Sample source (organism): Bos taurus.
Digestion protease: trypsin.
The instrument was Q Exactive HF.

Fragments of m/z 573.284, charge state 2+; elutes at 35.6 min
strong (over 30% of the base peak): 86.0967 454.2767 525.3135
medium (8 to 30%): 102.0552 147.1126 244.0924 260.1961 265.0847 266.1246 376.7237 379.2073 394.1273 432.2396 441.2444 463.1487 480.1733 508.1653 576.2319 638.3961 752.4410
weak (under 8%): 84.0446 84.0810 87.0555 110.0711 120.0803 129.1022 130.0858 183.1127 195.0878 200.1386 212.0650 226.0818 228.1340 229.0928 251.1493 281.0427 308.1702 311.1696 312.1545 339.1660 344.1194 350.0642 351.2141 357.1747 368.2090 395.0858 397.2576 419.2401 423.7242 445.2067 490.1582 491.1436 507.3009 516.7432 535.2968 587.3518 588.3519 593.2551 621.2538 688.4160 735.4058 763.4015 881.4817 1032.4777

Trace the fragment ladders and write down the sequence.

With m/z 573.284 and charge 2+, the precursor has a neutral mass of 1144.553 Da.

Stepping through the y ions from the C-terminus, beginning from water plus a proton (19.018):
y1 147.1126: +128.0948 = K
y2 260.1961: +113.0835 = L/I
y3 397.2576: +137.0615 = H
y4 454.2767: +57.0191 = G
y5 525.3135: +71.0368 = A
y6 638.3961: +113.0826 = L/I
y7 752.4410: +114.0449 = N
y8 881.4817: +129.0407 = E
y9 1032.4777: +150.9960 = C(+47.98)
Mass difference, last y ion to MH+: 113.08 = L/I

b ladder (N-terminus first), start = proton (1.007):
b 265.0847: +264.0774 = a gap that this step does not resolve
b 394.1273: +129.0426 = E
b 508.1653: +114.0380 = N
b 621.2538: +113.0885 = L/I

The match is the peptide LC(+47.98)ENIAGHLK. Its calculated mass is 1144.555 Da. Note that the steps do not separate L from I.

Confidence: fairly confident
Assignments:
| m/z | ion |
|---|---|
| 147.1126 | y1 +K |
| 260.1961 | y2 +L |
| 397.2576 | y3 +H |
| 454.2767 | y4 +G |
| 525.3135 | y5 +A |
| 638.3961 | y6 +I |
| 752.4410 | y7 +N |
| 376.7237 | y7++ |
| 881.4817 | y8 +E |
| 441.2444 | y8++ |
| 1032.4777 | y9 +C(+47.98) |
| 516.7432 | y9++ |
| 265.0847 | b2 +LC(+47.98) |
| 394.1273 | b3 +E |
| 508.1653 | b4 +N |
| 621.2538 | b5 +I |
| 129.1022 | y1-H2O |
| 130.0858 | y1-NH3 |
| 368.2090 | y7-NH3++ |
| 432.2396 | y8-H2O++ |
| 490.1582 | b4-H2O |
| 491.1436 | b4-NH3 |
| 480.1733 | a4 |
| 593.2551 | a5 |
| 195.0878 | internal GH |
| 200.1386 | internal NI-CO |
| 226.0818 | internal EN-H2O |
| 228.1340 | internal NI |
| 244.0924 | internal EN |
| 251.1493 | internal HL |
| 266.1246 | internal AGH |
| 281.0427 | internal C(+47.98)E |
| 308.1702 | internal GHL |
| 339.1660 | internal ENI-H2O |
| 357.1747 | internal ENI |
| 379.2073 | internal IAGH |
| 395.0858 | internal C(+47.98)EN |
| 84.0446 | Imm-E-H2O |
| 84.0810 | Imm-K-NH3 |
| 86.0967 | Imm-L/I |
| 87.0555 | Imm-N |
| 102.0552 | Imm-E |
| 110.0711 | Imm-H |